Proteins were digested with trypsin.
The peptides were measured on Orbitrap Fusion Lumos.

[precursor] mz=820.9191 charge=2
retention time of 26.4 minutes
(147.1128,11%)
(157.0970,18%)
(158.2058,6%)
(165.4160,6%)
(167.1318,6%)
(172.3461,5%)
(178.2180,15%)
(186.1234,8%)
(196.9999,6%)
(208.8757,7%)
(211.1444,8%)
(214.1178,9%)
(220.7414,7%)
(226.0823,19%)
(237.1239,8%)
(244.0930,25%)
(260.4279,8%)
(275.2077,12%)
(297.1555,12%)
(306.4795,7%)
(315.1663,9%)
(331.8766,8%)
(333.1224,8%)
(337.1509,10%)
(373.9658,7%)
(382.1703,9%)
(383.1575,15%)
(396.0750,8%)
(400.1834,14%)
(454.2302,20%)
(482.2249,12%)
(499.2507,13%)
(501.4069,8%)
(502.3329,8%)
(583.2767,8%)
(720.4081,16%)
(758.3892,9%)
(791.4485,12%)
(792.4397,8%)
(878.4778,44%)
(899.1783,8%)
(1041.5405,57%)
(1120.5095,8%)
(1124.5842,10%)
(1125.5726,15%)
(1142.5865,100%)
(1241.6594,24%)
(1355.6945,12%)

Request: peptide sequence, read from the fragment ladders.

The neutral mass of the precursor (m/z 820.9191, 2+) is 1639.824 Da.

Series: y; read from: C-terminus; start: water plus a proton (19.018):
y1 147.1128: +128.0950 = K
y2 275.2077: +128.0949 = K
y4 502.3329: +227.1252 = maybe A + R, or L/I + N, or Q + V; order not shown
y6 720.4081: +218.0752 = maybe A + M(+15.99), or M + S; order not shown
y7 791.4485: +71.0404 = A
y8 878.4778: +87.0293 = S
y9 1041.5405: +163.0627 = Y
y10 1142.5865: +101.0460 = T
y11 1241.6594: +99.0729 = V
y12 1355.6945: +114.0351 = N
From: last y ion; to: whole peptide (MH+); difference: 285.14 = maybe E + R, or V + W; order not shown

b series read N-terminus first; origin at a proton (1.007):
b 157.0970: +156.0897 = maybe R, or G + V; order not shown
b 400.1834: +243.0864 = maybe D + Q, or E + N, or G + W; order not shown
b 499.2507: +99.0673 = V

The complement of y 1355.6945 lies 129.05 from b 157.0970: E

What the steps support is <gap 156.0897>ENVTYSA<gap 218.0752><gap 227.1252>KK; they leave the rest open.

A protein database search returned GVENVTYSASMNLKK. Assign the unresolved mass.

Gap 156.0897 -> GV (156.090)
Gap 218.0752 -> SM (218.073)
Gap 227.1252 -> NL (227.127)
The peptide's calculated mass is 1639.824 Da.

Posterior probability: 99%
Assigned peaks: 1142.5865 -> y10, 1041.5405 -> y9, 878.4778 -> y8, 244.0930 -> internal EN, 1241.6594 -> y11, 226.0823 -> internal EN-H2O, 157.0970 -> b2, 720.4081 -> y6, 383.1575 -> b4-NH3, 400.1834 -> b4, 499.2507 -> b5, 791.4485 -> y7, 1355.6945 -> y12, 482.2249 -> b5-NH3, 275.2077 -> y2, 297.1555 -> internal NVT-H2O, 147.1128 -> y1, 1124.5842 -> y10-H2O, 382.1703 -> b4-H2O, 315.1663 -> internal NVT, 214.1178 -> internal NV, 502.3329 -> y4, 333.1224 -> internal SMN, 583.2767 -> b6-NH3, 186.1234 -> internal NV-CO